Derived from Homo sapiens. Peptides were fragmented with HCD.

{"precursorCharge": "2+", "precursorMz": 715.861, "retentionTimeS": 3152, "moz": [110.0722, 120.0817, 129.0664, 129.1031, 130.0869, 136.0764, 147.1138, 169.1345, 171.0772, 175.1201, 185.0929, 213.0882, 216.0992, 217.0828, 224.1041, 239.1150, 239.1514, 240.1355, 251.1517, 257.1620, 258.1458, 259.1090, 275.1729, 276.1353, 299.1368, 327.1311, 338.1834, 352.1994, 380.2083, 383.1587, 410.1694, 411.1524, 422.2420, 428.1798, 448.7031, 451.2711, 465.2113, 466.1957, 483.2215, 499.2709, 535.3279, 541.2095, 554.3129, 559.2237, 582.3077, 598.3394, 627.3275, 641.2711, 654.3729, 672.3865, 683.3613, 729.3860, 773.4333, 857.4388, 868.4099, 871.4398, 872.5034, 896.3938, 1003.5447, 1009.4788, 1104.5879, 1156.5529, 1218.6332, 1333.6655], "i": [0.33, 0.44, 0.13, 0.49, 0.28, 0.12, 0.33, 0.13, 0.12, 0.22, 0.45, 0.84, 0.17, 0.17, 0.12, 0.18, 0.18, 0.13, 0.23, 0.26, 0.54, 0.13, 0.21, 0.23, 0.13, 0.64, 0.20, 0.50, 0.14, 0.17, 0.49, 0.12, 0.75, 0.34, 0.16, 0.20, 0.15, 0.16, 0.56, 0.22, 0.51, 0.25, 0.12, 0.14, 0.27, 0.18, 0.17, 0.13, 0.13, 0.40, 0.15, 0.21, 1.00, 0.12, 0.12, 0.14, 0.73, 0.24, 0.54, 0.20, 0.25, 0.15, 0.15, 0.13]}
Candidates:
1. PDNTMVTHLFQK (confident)
PTMs: none; Formula: C63H99N17O19S; Monoisotopic mass: 1429.7024 Da; Matched intensity: 75%; Cleavages seen: 11 of 11; Protein: Serine/threonine-protein phosphatase 6 regulatory subunit 2 (PPP6R2, O75170); Measured neutral mass: 1429.707 Da; Order not fixed by the main ion series: none
Peak identities:
773.43: y6+
213.09: b2+
422.24: y3+
872.50: y7+
327.13: b3+
258.15: y2-NH3+
1003.54: y8+
535.33: y4+
352.20: int(THL)
129.10: y1-H2O+
410.17: b4-H2O+
185.09: a2+
120.08: F immonium
672.39: y5+
428.18: b4+
110.07: H immonium
147.11: y1+
130.09: y1-NH3+
257.16: y2-H2O+
541.21: b5-H2O+
1104.59: y9+
896.39: b8+
251.15: int(HL)
276.14: int(FQ)
499.27: int(THLF)
275.17: y2+
451.27: int(VTHL)
338.18: int(VTH)
1009.48: b9+
239.12: int(TH)
216.10: int(NT)
448.70: b8++
1218.63: y10+
1156.55: b10+
559.22: b5+
1333.67: y11+
299.14: a3+
411.15: b4-NH3+